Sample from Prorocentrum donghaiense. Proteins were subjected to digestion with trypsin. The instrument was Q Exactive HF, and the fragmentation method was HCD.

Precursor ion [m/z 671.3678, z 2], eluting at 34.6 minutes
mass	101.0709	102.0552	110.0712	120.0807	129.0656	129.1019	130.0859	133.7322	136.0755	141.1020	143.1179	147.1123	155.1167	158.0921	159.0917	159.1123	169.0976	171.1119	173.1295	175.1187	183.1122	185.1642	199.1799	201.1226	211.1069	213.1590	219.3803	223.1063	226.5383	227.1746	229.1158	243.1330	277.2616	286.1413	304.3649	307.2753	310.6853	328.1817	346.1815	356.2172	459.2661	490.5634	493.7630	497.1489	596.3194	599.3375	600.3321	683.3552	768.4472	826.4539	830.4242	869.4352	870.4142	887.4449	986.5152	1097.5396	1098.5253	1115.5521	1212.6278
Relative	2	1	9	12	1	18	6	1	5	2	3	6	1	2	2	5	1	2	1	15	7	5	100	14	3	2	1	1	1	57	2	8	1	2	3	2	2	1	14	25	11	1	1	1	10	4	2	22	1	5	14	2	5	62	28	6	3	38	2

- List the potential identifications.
  LIEVGFSHLGNR
Probability: 99%

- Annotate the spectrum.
  102.0552: Imm-E | 110.0712: Imm-H | 120.0807: Imm-F | 143.1179: internal-LG-28 | 158.0921: y1-17 | 171.1119: internal-LG | 175.1187: y1 | 199.1799: a2 | 201.1226: internal-EV-28 | 211.1069: internal-EV-18 | 227.1746: b2 | 229.1158: internal-EV | 243.1330: internal-IE | 286.1413: internal-EVG | 346.1815: y3 | 356.2172: b3 | 459.2661: y4 | 493.7630: y9^2 | 596.3194: y5 | 683.3552: y6 | 830.4242: y7 | 869.4352: y8-18 | 870.4142: y8-17 | 887.4449: y8 | 986.5152: y9 | 1097.5396: y10-18 | 1098.5253: y10-17 | 1115.5521: y10

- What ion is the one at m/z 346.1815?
  m/z 346.1815: y3, the last 3 residues (GNR), charge 1+.

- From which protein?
  glycylpeptide N-tetradecanoyltransferase (PCOR1329_LOCUS68789, A0ABN9WRX3, Prorocentrum cordatum), residues 609 to 620 (other genes whose proteins hold it: 1).